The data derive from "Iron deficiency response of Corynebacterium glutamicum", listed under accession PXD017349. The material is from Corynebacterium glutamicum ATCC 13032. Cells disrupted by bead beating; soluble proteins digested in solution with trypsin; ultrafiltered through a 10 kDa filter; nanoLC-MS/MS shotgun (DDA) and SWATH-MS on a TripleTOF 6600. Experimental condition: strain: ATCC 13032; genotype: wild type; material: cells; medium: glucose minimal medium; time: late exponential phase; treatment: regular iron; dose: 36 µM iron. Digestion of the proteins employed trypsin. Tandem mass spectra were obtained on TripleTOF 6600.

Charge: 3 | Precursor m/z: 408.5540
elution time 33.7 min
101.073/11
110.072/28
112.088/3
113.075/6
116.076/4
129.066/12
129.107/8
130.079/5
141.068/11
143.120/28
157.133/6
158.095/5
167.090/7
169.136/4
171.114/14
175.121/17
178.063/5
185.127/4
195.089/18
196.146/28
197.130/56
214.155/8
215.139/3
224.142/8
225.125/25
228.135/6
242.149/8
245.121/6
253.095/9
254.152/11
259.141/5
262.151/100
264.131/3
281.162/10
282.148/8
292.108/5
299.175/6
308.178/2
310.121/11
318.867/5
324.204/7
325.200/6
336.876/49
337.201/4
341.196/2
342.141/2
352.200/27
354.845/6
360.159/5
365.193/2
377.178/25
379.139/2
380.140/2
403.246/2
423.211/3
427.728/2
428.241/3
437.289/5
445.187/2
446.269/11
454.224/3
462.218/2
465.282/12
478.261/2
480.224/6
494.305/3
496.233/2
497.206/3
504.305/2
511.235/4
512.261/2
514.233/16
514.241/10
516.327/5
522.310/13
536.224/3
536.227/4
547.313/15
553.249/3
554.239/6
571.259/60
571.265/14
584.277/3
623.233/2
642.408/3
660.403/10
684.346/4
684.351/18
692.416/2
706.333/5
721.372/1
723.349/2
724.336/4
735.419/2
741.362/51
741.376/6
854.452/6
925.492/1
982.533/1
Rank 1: QLGALGLGHDSR (very strong, 99%)
Modifications: none | Elemental formula: C51H86N18O17 | Calculated mass: 1222.6418 Da | Mass error: -1.4 ppm | Share of listed intensity explained: 57% | Precursor neutral mass: 1222.640 Da | Order not shown by the fragments: Q1-L2
Annotation: a_1 101.07, immonium H 110.07, immonium R-NH3 112.09, int GA 129.07, int LG-CO 143.12, y_1-NH3 158.10, int LG 171.11, y_1 175.12, int GH 195.09, a_2 214.16, b_2-H2O 224.14, b_2-NH3 225.13, int GLG 228.14, b_2 242.15, y_2-NH3 245.12, int HD 253.10, y_2 262.15, b_3-H2O 281.16, b_3-NH3 282.15, b_3 299.18, b_4-H2O 352.20, int GLGH 365.19, y_3 377.18, y_8^2 427.73, b_5-H2O 465.28, y_4-H2O 496.23, y_4-NH3 497.21, y_4 514.23, b_6-H2O 522.31, y_5-H2O 553.25, y_5-NH3 554.24, y_5 571.26, y_6 684.35, b_8-H2O 692.42, y_7-H2O 723.35, y_7-NH3 724.34, y_7 741.36, y_8 854.45, y_9 925.49